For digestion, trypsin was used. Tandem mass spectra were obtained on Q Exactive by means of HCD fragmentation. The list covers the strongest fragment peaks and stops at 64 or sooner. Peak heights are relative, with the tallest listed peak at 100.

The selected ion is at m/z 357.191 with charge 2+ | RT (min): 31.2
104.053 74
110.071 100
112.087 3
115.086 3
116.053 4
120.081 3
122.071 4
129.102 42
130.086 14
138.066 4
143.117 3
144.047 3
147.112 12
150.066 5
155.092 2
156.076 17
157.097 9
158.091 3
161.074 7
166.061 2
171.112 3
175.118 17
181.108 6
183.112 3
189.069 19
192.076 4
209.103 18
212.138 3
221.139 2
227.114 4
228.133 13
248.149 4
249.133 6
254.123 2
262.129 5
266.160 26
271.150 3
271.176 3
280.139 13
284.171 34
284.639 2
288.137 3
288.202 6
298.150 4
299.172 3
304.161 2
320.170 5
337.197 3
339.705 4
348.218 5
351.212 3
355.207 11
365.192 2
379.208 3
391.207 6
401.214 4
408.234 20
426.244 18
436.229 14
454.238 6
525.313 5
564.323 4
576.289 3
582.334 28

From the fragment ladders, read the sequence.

Precursor neutral mass is 712.367 Da (m/z 357.191, charge state 2+).

In the y series, reading runs from the C-terminus and begins at water plus a proton (19.018):
y1 147.112: +128.094 = K
y2 284.171: +137.059 = H
y3 355.207: +71.036 = A
y4 426.244: +71.037 = A
y5 525.313: +99.069 = V
y6 582.334: +57.021 = G
Whole peptide (MH+) minus the last y ion: 131.04 = M

In the b series, reading runs from the N-terminus and begins at a proton (1.007):
b2 189.069: +188.062 = perhaps G + M, or S + T (order unknown)
b3 288.137: +99.068 = V

The spectrum matches MGVAAHK, whose calculated mass is 712.369 Da.

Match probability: 99%
What each peak is: 104.053: imm(M), 110.071: imm(H), 129.102: y1-H2O, 130.086: y1-NH3, 143.117: internal VA-CO, 147.112: y1, 157.097: internal GV, 161.074: a2, 171.112: internal VA, 181.108: internal AH-CO, 189.069: b2, 209.103: internal AH, 228.133: internal GVA, 266.160: y2-H2O, 280.139: internal AAH, 284.171: y2, 288.137: b3, 299.172: internal GVAA, 337.197: y3-H2O, 355.207: y3, 379.208: internal VAAH, 408.234: y4-H2O, 426.244: y4, 525.313: y5, 582.334: y6